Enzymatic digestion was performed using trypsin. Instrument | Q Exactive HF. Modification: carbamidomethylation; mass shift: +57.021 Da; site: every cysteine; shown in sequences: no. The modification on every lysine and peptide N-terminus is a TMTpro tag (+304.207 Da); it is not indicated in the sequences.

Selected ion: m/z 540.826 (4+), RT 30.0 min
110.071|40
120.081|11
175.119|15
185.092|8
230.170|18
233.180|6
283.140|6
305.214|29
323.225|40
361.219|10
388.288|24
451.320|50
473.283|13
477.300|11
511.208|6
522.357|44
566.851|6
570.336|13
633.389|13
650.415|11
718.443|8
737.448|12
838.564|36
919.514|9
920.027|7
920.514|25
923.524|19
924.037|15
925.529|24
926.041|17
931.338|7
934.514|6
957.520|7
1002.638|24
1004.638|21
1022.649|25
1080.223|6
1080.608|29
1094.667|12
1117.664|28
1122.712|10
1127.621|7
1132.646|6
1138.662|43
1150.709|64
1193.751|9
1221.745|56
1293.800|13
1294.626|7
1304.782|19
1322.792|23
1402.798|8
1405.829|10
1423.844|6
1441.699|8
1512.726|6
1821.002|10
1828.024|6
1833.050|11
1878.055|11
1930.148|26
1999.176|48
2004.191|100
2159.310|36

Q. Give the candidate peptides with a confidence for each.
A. KTPSQATTSQAK, probability 0.99

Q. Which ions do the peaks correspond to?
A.
305.214: intact tag
451.320: y1
522.357: y2
566.851: b5-H2O 2+
633.389: y3-NH3
650.415: y3
737.448: y4
838.564: b2
1004.638: b4-H2O
1022.649: b4
1122.712: a5
1150.709: b5
1193.751: a6
1221.745: b6
1304.782: b7-H2O
1322.792: b7
1405.829: b8-H2O
1423.844: b8

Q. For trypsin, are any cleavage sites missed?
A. After K1; 1 in total.

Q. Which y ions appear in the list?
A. y1, y2, y3 and y4.

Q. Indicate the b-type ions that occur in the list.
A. b2, b4, b5, b6, b7 and b8.

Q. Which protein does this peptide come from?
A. Leukocyte receptor cluster member 4 (Mboat7, B5DFK0), residues 456 to 467.